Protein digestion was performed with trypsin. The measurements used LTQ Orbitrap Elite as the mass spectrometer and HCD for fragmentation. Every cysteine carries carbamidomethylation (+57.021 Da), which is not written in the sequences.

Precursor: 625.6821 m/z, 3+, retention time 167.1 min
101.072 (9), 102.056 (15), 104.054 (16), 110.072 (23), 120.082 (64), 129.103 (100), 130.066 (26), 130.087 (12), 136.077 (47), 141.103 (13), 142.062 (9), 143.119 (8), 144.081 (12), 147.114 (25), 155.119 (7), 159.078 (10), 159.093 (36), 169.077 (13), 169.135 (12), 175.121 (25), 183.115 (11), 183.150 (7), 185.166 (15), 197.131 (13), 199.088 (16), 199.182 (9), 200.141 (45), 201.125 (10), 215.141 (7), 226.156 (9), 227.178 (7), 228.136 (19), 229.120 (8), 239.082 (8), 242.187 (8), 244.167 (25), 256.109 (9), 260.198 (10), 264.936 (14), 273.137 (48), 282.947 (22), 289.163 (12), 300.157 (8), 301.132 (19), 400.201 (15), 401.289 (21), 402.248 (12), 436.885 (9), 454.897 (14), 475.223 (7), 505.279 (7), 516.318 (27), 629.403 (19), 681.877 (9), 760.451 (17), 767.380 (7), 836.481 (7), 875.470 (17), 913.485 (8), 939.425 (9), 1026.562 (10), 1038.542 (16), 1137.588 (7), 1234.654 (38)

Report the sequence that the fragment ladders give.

Precursor neutral mass is 1874.024 Da (m/z 625.6821, charge state 3+).

Take water plus a proton (19.018) as the start and read the y series from the C-terminus:
y1 175.121: +156.103 = R
y3 401.289: +226.168 = perhaps L/I + L/I
y4 516.318: +115.029 = D
y5 629.403: +113.085 = L/I
y6 760.451: +131.048 = M
y7 875.470: +115.019 = D
y8 1038.542: +163.072 = Y
y10 1234.654: +196.112 = possibly P + V (order not shown)
Remainder from the last y ion to MH+: 640.38 = a gap, left open

b series, read from the N-terminus, starting from a proton (1.007):
b2 301.132: +300.125 = possibly H + Y, or N + W (order not shown)
b3 400.201: +99.069 = V

The complement of y 1234.654 lies 241.18 from b 400.201: possibly K + L/I (order not shown)

Putting the steps together: [gap 300.125]V[gap 241.18][gap 196.112]YDMLD[gap 226.168]R. This is not a full sequence. Leu and Ile weigh the same, so both are written L.

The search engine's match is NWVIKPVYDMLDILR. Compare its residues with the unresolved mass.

- NW: calculated 300.122, observed 300.125
- IK: calculated 241.179, observed 241.18
- PV: calculated 196.121, observed 196.112
- IL: calculated 226.168, observed 226.168
The whole peptide comes to 1874.012 Da, against 1874.024 measured.

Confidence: very high, 99%
Fragment matches:
175.121  y1
401.289  y3
516.318  y4
629.403  y5
760.451  y6
875.470  y7
1038.542  y8
1137.588  y9
1234.654  y10
681.877  y11++
301.132  b2
400.201  b3
273.137  a2
475.223  PVYD internal
104.054  M immonium
136.077  Y immonium
159.093  W immonium